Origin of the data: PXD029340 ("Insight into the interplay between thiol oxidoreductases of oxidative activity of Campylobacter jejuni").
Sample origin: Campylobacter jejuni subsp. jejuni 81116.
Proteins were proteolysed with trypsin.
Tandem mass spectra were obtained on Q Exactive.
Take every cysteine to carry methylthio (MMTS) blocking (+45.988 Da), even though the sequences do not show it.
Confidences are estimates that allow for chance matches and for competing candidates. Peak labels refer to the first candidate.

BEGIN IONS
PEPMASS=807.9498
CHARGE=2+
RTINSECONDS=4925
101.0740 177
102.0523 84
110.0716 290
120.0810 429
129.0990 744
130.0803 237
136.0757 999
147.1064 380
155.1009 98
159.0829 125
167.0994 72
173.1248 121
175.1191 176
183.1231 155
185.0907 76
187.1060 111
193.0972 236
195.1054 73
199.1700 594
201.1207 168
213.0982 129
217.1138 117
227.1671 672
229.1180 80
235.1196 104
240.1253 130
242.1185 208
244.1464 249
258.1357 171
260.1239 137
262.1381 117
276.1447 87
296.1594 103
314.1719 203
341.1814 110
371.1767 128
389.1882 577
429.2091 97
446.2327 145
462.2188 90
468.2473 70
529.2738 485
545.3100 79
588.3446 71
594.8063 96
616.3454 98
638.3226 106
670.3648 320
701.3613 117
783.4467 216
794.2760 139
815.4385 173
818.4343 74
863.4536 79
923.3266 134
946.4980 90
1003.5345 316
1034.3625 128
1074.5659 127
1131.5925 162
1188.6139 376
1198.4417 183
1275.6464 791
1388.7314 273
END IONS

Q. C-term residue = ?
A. R, that is, arginine.

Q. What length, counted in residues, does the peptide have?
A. 16 residues long.

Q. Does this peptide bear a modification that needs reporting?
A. No modifications to list.

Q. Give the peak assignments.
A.
| m/z | ion |
|---|---|
| 175.1191 | y1 |
| 670.3648 | y6 |
| 783.4467 | y7 |
| 1003.5345 | y9 |
| 1074.5659 | y10 |
| 1131.5925 | y11 |
| 1188.6139 | y12 |
| 594.8063 | y12++ |
| 1275.6464 | y13 |
| 638.3226 | y13++ |
| 1388.7314 | y14 |
| 529.2738 | y10-NH3++ |
| 110.0716 | imm. H |
| 136.0757 | imm. Y |

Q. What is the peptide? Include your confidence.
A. ILISGGAGYIGSHTLR
Confidence: firm, 99%

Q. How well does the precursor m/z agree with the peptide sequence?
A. That is an error of -2.4 ppm, since the calculated m/z is 807.9517.

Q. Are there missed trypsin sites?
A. None were missed.

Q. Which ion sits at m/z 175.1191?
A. The ion observed at m/z 175.1191 is y1. It represents the last residue (R), charge 1+.